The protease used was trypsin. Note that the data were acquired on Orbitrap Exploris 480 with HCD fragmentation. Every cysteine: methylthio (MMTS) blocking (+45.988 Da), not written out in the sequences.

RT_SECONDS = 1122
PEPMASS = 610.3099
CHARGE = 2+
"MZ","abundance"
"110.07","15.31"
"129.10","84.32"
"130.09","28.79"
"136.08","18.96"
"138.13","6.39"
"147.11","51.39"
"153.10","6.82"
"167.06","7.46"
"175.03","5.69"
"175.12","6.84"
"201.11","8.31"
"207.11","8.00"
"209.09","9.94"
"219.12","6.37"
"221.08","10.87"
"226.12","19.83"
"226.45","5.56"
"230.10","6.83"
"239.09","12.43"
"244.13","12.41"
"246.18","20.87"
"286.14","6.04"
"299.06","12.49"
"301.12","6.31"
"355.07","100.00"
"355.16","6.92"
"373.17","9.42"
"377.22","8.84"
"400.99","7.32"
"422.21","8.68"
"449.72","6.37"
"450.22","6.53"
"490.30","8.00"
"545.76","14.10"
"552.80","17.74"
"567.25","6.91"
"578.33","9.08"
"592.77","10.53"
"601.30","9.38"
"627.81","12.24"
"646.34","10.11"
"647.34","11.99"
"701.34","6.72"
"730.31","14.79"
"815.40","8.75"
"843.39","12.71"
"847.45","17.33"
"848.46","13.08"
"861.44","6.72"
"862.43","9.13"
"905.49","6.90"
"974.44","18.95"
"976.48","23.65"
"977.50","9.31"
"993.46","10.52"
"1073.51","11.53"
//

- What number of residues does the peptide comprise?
  The peptide has 10 residues.

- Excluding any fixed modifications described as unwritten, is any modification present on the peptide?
  Negative.

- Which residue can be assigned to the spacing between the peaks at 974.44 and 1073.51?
  The gap is 99.07, which matches valine (V), residue mass 99.07.

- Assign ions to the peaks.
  {"147.11": "y1+", "246.18": "y2+", "377.22": "y3+", "490.30": "y4+", "847.45": "y7+", "976.48": "y8+", "552.80": "y9++", "244.13": "b2+", "373.17": "b3+", "567.25": "b5+", "730.31": "b6+", "843.39": "b7+", "422.21": "b7++", "974.44": "b8+", "1073.51": "b9+", "129.10": "y1-H2O+", "130.09": "y1-NH3+", "226.12": "b2-H2O+", "355.16": "b3-H2O+", "815.40": "a7+", "601.30": "prec-H2O++", "110.07": "imm(H)", "136.08": "imm(Y)"}

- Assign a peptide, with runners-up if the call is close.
  1. DKEGHYIMVK - 99%